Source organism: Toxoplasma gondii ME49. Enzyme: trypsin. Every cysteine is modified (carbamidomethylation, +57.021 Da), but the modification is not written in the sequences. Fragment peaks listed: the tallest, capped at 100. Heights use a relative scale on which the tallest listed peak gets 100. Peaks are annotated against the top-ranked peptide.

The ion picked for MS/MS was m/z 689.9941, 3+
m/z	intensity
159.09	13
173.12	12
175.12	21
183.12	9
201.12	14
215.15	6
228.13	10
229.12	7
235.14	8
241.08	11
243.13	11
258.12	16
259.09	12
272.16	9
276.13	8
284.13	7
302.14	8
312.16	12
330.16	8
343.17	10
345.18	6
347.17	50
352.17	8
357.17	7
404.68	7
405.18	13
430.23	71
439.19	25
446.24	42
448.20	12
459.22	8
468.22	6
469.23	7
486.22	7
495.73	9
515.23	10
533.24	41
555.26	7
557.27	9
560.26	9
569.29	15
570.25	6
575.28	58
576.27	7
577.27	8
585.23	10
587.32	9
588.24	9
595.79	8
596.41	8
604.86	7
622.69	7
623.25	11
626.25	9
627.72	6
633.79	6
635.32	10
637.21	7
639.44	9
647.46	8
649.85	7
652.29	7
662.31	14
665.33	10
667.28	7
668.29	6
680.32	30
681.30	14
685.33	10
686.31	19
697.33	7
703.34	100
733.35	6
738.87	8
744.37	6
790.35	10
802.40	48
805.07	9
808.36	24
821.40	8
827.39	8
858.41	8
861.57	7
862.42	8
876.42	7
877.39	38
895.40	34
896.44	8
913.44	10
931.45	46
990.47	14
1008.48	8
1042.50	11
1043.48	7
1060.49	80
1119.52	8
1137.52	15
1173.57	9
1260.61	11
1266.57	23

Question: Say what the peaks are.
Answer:
y1: 175.12
int SL: 201.12
int VQ: 228.13
int EV: 229.12
int EE-H2O: 241.08
int EE: 259.09
int SLE: 330.16
y6-H2O(2+): 343.17
y3: 347.17
y6(2+): 352.17
b4: 405.18
y4: 446.24
int EEVQ: 486.22
b6-H2O: 515.23
b6: 533.24
y5-H2O: 557.27
y5: 575.28
y6-H2O: 685.33
y6-NH3: 686.31
y6: 703.34
b8-CH4SO: 744.37
b8-H2O: 790.35
y7: 802.40
b8: 808.36
b9-H2O: 877.39
b9: 895.40
y8-H2O: 913.44
y8: 931.45
b10-H2O: 990.47
b10: 1008.48
y9: 1060.49
b11-H2O: 1119.52
b11: 1137.52
y10: 1173.57
y11: 1260.61
b12: 1266.57

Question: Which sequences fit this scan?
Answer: TGVM(+15.99)GAFQSLEEVQEVGDR
Confidence: 0.98
Runners-up: none

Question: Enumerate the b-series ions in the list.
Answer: b4, b6, b8, b9, b10, b11 and b12.

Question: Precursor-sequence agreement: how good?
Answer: theoretical_mz=689.9932; error=+1.2 ppm.